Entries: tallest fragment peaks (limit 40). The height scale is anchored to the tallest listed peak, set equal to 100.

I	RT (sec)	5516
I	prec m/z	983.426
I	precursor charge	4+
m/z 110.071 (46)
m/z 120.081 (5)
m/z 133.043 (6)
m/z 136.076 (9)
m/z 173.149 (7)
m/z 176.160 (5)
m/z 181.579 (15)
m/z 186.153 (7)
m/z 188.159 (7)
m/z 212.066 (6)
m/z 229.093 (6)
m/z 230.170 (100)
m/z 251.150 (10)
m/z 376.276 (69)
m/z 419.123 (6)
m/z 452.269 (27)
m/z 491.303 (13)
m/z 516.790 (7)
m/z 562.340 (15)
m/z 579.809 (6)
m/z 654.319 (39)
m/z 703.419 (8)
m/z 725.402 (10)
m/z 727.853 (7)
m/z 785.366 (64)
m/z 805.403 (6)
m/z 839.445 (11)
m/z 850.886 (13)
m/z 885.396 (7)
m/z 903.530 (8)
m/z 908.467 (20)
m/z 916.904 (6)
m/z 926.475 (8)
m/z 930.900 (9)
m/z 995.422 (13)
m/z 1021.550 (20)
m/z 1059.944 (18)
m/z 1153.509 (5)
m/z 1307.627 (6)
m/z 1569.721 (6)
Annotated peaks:
m/z 110.071: imm. H
m/z 120.081: imm. F
m/z 133.043: imm. C(cam)
m/z 136.076: imm. Y
m/z 229.093: int. NN
m/z 230.170: intact tag
m/z 251.150: int. HL
m/z 376.276: y1
m/z 419.123: int. C[Carbamidomethyl]EE
m/z 452.269: b4²⁺
m/z 491.303: y2
m/z 516.790: b5²⁺
m/z 562.340: y3
m/z 579.809: y8-H3PO4²⁺
m/z 654.319: b7²⁺
m/z 725.402: y4
m/z 727.853: b8²⁺
m/z 785.366: b9²⁺
m/z 839.445: y5
m/z 850.886: b10²⁺
m/z 903.530: b4
m/z 908.467: y6-H3PO4
m/z 930.900: b11²⁺
m/z 995.422: b12²⁺
m/z 1021.550: y7-H3PO4
m/z 1059.944: b13²⁺
m/z 1307.627: b7
m/z 1569.721: b9
Putative peptide: [TMT6plex]-SNK[TMT6plex]DEC[Carbamidomethyl]DFDMC[Carbamidomethyl]EEVNNNDHLS[Phospho]NYADK[TMT6plex], near certain
Modified residues: a TMT 6/10/11-plex tag on the N-terminus, a TMT 6/10/11-plex tag on K3, carbamidomethylation on C6, carbamidomethylation on C11, phosphorylation on S21 and a TMT 6/10/11-plex tag on K26; Theoretical neutral mass: 3929.6788 Da; Explained intensity: 87%; Bonds covered: 14 of 25; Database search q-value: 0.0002; Protein match: Reticulocyte-binding protein homolog 2b (RH2b, C0H5F4); Protein positions: 3213-3238; Protein's organism: Plasmodium falciparum

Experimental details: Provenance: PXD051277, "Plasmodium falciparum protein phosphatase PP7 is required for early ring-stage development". Derived from Plasmodium falciparum 3D7. The sample: strain: 3D7 DiCre PP7-HA:loxP; material: schizonts (saponin-lysed parasite pellet); medium: RPMI 1640 with Albumax II in human erythrocytes; extract: SMOAC phosphopeptide enrichment, basic reversed-phase fractionation; tmt channels: vehicle (DMSO) vs rapamycin-induced PP7 disruption, 5 each; fraction: fraction 4. The proteins were cleaved with trypsin. The instrument in this experiment was Orbitrap Eclipse; ions were fragmented by HCD.